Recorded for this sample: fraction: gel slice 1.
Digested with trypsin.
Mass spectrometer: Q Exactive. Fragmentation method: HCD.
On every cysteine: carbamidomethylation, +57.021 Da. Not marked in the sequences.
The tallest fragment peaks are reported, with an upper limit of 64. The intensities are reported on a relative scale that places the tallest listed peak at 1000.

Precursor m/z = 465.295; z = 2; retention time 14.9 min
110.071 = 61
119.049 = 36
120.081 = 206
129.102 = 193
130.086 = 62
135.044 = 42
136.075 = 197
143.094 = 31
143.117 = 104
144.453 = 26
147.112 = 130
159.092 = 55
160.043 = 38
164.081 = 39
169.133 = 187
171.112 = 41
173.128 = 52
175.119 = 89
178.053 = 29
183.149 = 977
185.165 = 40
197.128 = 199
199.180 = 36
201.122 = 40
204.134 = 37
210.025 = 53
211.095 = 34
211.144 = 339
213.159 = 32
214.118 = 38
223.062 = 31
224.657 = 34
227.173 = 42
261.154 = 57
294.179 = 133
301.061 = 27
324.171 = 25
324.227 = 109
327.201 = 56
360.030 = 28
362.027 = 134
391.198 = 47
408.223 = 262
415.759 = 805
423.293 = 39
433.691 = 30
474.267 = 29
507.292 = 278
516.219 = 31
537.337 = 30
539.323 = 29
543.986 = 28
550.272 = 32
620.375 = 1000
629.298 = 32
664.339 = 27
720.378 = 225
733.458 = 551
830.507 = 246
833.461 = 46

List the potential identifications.
- VPILVNFK (confidence 0.99)

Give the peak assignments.
620.375 is y(5) | 183.149 is PI-CO internal | 415.759 is y(7)++ | 733.458 is y(6) | 211.144 is PI internal | 507.292 is y(4) | 408.223 is y(3) | 830.507 is y(7) | 120.081 is imm(F) | 197.128 is b(2) | 129.102 is y(1)-H2O | 169.133 is a(2) | 294.179 is y(2) | 147.112 is y(1) | 324.227 is PIL internal | 130.086 is y(1)-NH3 | 327.201 is LVN internal | 391.198 is y(3)-NH3 | 227.173 is IL internal | 185.165 is LV-CO internal | 423.293 is b(4) | 214.118 is VN internal | 199.180 is IL-CO internal | 213.159 is LV internal | 537.337 is PILVN internal | 474.267 is LVNF internal

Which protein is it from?
1-phosphatidylinositol 4-kinase (DDB_G0277537, Q54ZN9, Dictyostelium discoideum), residues 2054 to 2061.

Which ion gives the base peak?
At m/z 620.375: y(5), corresponding to the last 5 residues (LVNFK), charge 1+.